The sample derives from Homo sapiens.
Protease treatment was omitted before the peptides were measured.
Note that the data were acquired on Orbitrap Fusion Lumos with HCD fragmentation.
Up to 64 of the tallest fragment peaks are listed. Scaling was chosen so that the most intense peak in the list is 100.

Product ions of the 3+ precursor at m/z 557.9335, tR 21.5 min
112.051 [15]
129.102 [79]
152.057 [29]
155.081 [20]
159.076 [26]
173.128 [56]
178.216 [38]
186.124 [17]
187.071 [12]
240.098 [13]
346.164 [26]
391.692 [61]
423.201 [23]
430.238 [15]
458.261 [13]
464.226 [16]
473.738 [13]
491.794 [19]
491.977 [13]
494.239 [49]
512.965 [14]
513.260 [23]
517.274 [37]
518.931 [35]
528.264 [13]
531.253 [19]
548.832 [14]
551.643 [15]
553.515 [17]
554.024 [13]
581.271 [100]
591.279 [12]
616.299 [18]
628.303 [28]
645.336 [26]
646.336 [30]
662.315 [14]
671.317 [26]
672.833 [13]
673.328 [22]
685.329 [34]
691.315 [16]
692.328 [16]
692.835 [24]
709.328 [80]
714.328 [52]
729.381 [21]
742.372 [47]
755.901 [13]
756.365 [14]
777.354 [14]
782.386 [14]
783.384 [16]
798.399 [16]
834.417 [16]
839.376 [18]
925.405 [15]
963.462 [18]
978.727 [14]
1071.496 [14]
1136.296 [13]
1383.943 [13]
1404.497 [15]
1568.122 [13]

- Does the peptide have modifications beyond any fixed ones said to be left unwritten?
  Reportable modification: yes; oxidation on M14.

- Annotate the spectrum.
  173.128 a2, 346.164 y6-H2O 2+, 423.201 y3, 430.238 y4-CH4SO, 458.261 b4, 494.239 y4, 517.274 y5-CH4SO, 528.264 b5-NH3, 581.271 y5, 616.299 b12-H2O 2+, 645.336 y6-CH4SO, 646.336 b6, 691.315 y6-H2O, 709.328 y6, 729.381 b7-H2O, 834.417 b8, 925.405 y8, 963.462 b9

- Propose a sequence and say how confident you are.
  SLKESTTSEQSARM[Oxidation]T (99%)

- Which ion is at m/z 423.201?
  m/z 423.201 is due to y3, that is, the last 3 residues (RMT), charge 1+.